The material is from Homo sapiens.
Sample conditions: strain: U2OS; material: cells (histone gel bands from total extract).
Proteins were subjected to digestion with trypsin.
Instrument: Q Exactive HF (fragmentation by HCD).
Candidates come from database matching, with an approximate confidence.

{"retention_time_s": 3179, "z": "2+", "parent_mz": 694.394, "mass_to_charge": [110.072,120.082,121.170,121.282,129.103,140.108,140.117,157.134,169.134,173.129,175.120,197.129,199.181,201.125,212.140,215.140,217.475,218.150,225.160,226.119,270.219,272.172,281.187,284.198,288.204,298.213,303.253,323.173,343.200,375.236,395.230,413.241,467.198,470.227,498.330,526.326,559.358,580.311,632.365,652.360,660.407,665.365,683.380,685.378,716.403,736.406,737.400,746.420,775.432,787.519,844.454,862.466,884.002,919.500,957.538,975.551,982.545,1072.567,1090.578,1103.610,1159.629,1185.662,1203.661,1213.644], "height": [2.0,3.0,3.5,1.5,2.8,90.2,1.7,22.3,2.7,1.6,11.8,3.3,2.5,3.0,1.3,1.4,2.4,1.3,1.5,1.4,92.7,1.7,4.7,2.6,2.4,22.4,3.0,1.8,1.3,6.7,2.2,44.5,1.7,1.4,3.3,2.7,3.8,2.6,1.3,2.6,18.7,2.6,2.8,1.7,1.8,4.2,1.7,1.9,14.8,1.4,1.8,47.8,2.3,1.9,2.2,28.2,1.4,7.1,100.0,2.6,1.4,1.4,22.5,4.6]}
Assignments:
mz,ion
157.13,a1
173.13,internal LS-CO
175.12,y1
201.13,internal LS
270.22,a2
281.19,b2-NH3
288.20,y2
298.21,b2
375.24,y3
395.23,b3-H2O
413.24,b3
498.33,a4
526.33,b4
559.36,y4
660.41,y5
775.43,y6
844.45,y7-H2O
862.47,y7
957.54,y8-H2O
975.55,y8
1072.57,y9-H2O
1090.58,y9
1185.66,y10-H2O
1203.66,y10
First choice: K[+56.0262]LDLSDTK[+56.0262]SIR, probability 90%
Mods: propionylation on K1 and propionylation on K8
Explained intensity: 73%
Cleavages seen: 10 of 10
Neutral mass: 1386.773 Da
Residues whose order the peaks leave open: none